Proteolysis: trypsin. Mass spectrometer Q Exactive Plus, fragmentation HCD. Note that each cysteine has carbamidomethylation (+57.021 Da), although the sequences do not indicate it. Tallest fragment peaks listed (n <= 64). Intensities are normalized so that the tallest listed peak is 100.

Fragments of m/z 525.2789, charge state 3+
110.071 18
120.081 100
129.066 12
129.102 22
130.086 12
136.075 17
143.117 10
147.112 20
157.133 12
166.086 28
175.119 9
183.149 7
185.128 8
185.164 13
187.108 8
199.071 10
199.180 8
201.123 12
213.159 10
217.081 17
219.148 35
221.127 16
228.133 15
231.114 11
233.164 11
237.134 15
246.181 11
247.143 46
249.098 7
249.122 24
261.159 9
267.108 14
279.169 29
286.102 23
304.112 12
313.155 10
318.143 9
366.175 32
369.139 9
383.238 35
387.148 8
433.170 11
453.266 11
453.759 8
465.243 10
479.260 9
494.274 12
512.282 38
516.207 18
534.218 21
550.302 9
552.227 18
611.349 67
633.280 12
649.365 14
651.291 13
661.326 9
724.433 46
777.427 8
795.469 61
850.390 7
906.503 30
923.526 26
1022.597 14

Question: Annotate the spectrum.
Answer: 120.081: immonium F | 611.349: y5 | 795.469: y7 | 724.433: y6 | 247.143: int(FV) | 512.282: y4 | 219.148: int(FV-CO) | 383.238: y3 | 366.175: int(VEH) | 906.503: y8-NH3 | 923.526: y8 | 249.122: int(TF) | 286.102: b3-H2O | 129.102: y1-H2O | 534.218: b5-H2O | 147.112: y1 | 110.071: immonium H | 552.227: b5 | 217.081: b2 | 221.127: int(TF-CO) | 228.133: int(VQ) | 237.134: int(HV) | 1022.597: y9 | 267.108: int(EH) | 651.291: b6 | 185.164: int(LV-CO) | 494.274: y4-H2O | 130.086: y1-NH3 | 633.280: b6-H2O | 157.133: int(AL-CO) | 304.112: b3 | 453.266: y8-H2O^2+ | 246.181: y2 | 231.114: int(TF-H2O) | 465.243: int(VEHV) | 213.159: int(LV) | 199.071: b2-H2O | 479.260: int(LVEH) | 453.759: y8-NH3^2+ | 387.148: b4-H2O | 185.128: int(AL) | 850.390: b8 | 249.098: int(EH-H2O)

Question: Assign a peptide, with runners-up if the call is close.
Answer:
1) TN(deam)STFVQALVEHVK 0.98

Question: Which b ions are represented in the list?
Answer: b2, b3, b5, b6 and b8.

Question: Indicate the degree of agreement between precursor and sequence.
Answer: The m/z should be 525.2789 in theory, so the error is +0.1 ppm.

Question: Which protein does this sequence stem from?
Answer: Prosaposin (PSAP, P07602), residues 214 to 227.

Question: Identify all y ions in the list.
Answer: y1, y2, y3, y4, y5, y6, y7, y8 and y9.